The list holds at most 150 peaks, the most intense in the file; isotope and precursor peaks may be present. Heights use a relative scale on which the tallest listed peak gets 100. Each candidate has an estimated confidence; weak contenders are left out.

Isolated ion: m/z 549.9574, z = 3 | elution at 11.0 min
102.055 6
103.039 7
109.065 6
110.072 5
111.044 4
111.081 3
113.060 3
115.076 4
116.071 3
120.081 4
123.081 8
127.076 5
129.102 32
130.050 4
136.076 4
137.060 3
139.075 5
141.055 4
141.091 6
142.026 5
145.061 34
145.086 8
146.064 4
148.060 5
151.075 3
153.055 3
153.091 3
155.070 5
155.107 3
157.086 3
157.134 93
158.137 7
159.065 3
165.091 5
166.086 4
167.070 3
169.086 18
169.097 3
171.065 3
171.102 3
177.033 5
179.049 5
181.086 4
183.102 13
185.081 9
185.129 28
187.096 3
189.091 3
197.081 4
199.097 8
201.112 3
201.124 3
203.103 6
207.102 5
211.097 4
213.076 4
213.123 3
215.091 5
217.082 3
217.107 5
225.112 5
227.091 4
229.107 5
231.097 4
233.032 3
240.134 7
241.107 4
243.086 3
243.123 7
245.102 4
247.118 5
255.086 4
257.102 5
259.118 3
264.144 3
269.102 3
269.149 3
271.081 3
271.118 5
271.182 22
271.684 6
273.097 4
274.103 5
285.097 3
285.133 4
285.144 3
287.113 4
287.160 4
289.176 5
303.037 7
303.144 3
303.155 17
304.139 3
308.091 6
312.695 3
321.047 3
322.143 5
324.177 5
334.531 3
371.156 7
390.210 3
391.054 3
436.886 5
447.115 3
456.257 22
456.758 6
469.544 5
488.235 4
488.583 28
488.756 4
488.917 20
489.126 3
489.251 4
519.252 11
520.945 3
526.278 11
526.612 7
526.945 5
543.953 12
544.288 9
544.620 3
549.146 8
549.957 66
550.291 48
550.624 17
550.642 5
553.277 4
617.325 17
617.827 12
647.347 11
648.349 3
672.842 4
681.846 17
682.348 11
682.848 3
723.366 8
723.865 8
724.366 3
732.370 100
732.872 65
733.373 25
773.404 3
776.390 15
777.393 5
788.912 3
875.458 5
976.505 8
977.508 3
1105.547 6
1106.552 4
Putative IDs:
1. AITEKETVEKERQS	confident, 99%
Modified residues: none | Formula: C68H118N20O27 | Calculated monoisotopic mass: 1646.8475 Da | Precursor mass error: +1.7 ppm | Measured neutral mass: 1646.850 Da | Order not fixed by the main ion series: R12-S14
Fragment annotation: 102.055 [imm. E], 157.134 [a2], 158.137 [a2 iso1], 185.129 [b2], 187.096 [y3-17(2+)], 201.124 [int. TV], 203.103 [int. TE-28], 217.082 [y2-17], 231.097 [int. TE], 324.177 [y5(2+)], 390.210 [y3], 488.235 [int. TEKE], 488.583 [y12(3+)], 488.756 [y8(2+)], 488.917 [y12(3+) iso1], 489.251 [y12(3+) iso2], 519.252 [y4], 526.278 [y13(3+)], 526.612 [y13(3+) iso1], 526.945 [y13(3+) iso2], 543.953 [parent-18(3+)], 544.288 [parent-18(3+) iso1], 544.620 [parent-18(3+) iso2], 549.957 [parent(3+)], 550.291 [parent(3+) iso1], 550.624 [parent(3+) iso2], 553.277 [y9(2+)], 617.325 [y10(2+)], 617.827 [y10(2+) iso1], 647.347 [y5], 648.349 [y5 iso1], 672.842 [y11-18(2+)], 681.846 [y11(2+)], 682.348 [y11(2+) iso1], 682.848 [y11(2+) iso2], 723.366 [y12-18(2+)], 723.865 [y12-18(2+) iso1], 724.366 [y12-18(2+) iso2], 732.370 [y12(2+)], 732.872 [y12(2+) iso1], 733.373 [y12(2+) iso2], 773.404 [b7], 776.390 [y6], 777.393 [y6 iso1], 788.912 [y13(2+)], 875.458 [y7], 976.505 [y8], 977.508 [y8 iso1], 1105.547 [y9], 1106.552 [y9 iso1]

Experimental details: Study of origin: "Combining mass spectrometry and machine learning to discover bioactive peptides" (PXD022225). Source species: Mus musculus. Sample details: material: brain; strain: C57BL/KS; genotype: Lepr db/+; health: lean control; time: age 15 weeks. Keep in mind that nobody digested this sample with a protease before measuring it. Fragmentation mode: HCD.